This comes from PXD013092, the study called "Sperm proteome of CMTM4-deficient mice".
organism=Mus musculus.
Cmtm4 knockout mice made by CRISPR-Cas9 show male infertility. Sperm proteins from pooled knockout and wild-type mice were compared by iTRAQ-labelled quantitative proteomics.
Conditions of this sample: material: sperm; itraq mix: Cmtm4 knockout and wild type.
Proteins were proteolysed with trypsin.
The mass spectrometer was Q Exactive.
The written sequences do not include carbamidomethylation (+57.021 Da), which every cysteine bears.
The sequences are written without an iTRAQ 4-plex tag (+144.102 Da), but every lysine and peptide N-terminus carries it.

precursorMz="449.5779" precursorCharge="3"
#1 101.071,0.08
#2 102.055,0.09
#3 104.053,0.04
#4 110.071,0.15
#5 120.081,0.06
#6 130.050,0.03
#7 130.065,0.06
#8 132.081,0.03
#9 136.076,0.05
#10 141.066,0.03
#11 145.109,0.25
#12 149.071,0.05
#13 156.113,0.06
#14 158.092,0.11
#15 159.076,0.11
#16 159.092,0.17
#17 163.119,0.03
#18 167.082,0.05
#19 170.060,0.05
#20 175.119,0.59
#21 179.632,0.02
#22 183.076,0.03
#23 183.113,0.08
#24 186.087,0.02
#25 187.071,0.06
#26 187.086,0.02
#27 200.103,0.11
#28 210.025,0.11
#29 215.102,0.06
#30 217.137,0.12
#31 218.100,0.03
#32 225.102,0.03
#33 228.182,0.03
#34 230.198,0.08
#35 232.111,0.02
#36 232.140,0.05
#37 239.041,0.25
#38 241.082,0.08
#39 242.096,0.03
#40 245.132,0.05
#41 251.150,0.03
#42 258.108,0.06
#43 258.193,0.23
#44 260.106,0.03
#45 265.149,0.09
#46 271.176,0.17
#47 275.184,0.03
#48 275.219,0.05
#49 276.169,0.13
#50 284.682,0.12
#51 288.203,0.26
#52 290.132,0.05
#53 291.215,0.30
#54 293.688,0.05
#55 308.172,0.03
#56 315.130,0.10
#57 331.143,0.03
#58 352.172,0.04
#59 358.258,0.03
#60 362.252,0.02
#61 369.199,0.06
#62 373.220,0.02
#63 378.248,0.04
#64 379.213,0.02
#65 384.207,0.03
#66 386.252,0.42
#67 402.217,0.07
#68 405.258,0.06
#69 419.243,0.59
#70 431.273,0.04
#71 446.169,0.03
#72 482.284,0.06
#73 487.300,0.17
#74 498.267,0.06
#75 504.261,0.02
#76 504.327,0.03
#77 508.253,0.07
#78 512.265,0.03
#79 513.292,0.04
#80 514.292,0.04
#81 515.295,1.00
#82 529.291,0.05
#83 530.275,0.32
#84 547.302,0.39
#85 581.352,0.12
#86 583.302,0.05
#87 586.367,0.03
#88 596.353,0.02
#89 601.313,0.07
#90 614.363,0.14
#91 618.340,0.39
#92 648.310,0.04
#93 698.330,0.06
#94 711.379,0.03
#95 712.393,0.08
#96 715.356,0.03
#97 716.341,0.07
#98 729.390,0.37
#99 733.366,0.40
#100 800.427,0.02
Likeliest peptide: IQEVDAQMLR - 99%
PTMs: only the fixed ones | Monoisotopic mass: 1345.7146 Da | Mass error: -2.0 ppm | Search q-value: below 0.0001 | Taxon: Mus musculus | Measured neutral mass: 1345.712 Da | Order not fixed by the main ion series: none
Interpreted peaks: 175.12 (y1 +R); 288.20 (y2 +L); 419.24 (y3 +M); 547.30 (y4 +Q); 618.34 (y5 +A); 733.37 (y6 +D); 258.19 (b1 +I); 386.25 (b2 +Q); 515.30 (b3 +E); 614.36 (b4 +V); 729.39 (b5 +D); 800.43 (b6 +A); 158.09 (y1-17); 271.18 (y2-17); 402.22 (y3-17); 529.29 (y4-18); 530.28 (y4-17); 601.31 (y5-17); 715.36 (y6-18); 716.34 (y6-17); 498.27 (b3-17); 596.35 (b4-18); 711.38 (b5-18); 230.20 (a1); 358.26 (a2); 487.30 (a3); 586.37 (a4); 159.08 (internal-DA-28); 187.07 (internal-DA); 200.10 (internal-AQ); 215.10 (internal-VD); 217.14 (internal-ML-28); 232.11 (internal-QM-28); 245.13 (internal-ML); 258.11 (internal-QE); 260.11 (internal-QM); 315.13 (internal-DAQ); 331.14 (internal-AQM); 446.17 (internal-DAQM); 101.07 (Imm-Q); 102.06 (Imm-E); 104.05 (Imm-M); 145.11 (whole tag)